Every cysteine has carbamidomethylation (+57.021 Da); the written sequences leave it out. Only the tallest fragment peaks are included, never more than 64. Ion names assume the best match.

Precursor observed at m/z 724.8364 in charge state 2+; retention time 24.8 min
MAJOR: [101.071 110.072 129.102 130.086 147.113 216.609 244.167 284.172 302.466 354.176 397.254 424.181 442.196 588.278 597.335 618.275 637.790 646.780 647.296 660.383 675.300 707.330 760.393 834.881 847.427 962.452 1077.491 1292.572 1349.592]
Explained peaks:
147.113,y(1) +K
284.172,y(2) +H
397.254,y(3) +L
597.335,y(5) +AE
760.393,y(6) +Y
847.427,y(7) +S
962.452,y(8) +D
1077.491,y(9) +D
618.275,y(11)^2 +GT
1292.572,y(12) +G
1349.592,y(13) +G
675.300,y(13)^2
130.086,y(1)-NH3
637.790,y(12)-H2O^2
354.176,b(5)-H2O
129.102,a(2)
110.072,immonium H
Call: VGGGTDDSYAELHK
Estimated probability: 99%
Modified residues: none; Formula: C61H93N17O24; Theoretical neutral mass: 1447.6579 Da; Bonds covered: 11 of 13; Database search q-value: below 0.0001; Protein's organism: Nasonia vitripennis; Stretches of unproven order: G4-T5, A10-E11

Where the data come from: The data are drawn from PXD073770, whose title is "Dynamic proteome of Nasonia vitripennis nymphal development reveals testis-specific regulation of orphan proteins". The sample was sourced from Nasonia vitripennis. The peptides come from proteins digested with trypsin. Recorded on Q Exactive HF.